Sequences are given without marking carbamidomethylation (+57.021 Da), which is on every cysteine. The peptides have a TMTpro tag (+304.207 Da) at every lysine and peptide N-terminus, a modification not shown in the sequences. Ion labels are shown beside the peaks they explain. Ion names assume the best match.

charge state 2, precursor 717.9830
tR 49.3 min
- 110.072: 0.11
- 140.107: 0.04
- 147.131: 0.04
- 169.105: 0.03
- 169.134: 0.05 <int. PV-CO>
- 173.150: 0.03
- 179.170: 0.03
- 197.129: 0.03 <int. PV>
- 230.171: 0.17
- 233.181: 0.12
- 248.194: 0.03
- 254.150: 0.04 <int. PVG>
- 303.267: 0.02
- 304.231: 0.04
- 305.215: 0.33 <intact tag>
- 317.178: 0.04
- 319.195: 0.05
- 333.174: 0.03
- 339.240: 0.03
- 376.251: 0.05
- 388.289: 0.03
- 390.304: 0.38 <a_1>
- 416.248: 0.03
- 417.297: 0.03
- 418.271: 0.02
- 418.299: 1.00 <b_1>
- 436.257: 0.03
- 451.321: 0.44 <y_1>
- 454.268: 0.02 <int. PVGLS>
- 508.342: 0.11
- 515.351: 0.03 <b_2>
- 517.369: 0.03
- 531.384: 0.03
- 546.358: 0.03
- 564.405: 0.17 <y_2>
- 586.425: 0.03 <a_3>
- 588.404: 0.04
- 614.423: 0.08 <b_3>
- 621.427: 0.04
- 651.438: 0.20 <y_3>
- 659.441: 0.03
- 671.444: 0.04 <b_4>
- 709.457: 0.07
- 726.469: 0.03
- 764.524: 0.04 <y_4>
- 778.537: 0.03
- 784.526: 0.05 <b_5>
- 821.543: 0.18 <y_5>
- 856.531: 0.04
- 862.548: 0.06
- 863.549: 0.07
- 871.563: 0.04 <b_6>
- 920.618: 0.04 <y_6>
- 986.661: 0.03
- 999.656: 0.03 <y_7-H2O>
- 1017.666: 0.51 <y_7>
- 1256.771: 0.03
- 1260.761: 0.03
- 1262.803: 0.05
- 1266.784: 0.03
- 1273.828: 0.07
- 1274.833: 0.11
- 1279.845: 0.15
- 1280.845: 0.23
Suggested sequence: LPVGLSLK 99%
Mods: only the fixed ones
Intensity explained: 62%
Backbone bonds with an ion: 7 of 7
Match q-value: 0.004
Species: Homo sapiens
Measured neutral mass: 1433.951 Da

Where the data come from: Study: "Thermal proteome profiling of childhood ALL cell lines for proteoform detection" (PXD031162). The specimen is from Homo sapiens. Thermal proteome profiling of 20 childhood B cell precursor acute lymphoblastic leukemia cell lines was used to detect functional proteoform groups from peptide melting curves and to link proteoform thermal stability to drug sensitivity. Each TMTpro 16-plex set combines eight heating temperatures (41–63 °C) of two cell lines and was deeply fractionated by HiRIEF before LC-MS/MS. Conditions of this sample: material: cells; health: childhood B cell precursor acute lymphoblastic leukemia; extract: soluble protein after heat treatment; fraction: 57. Enzyme used for proteolysis: trypsin. Instrument: Q Exactive HF; fragmentation: HCD.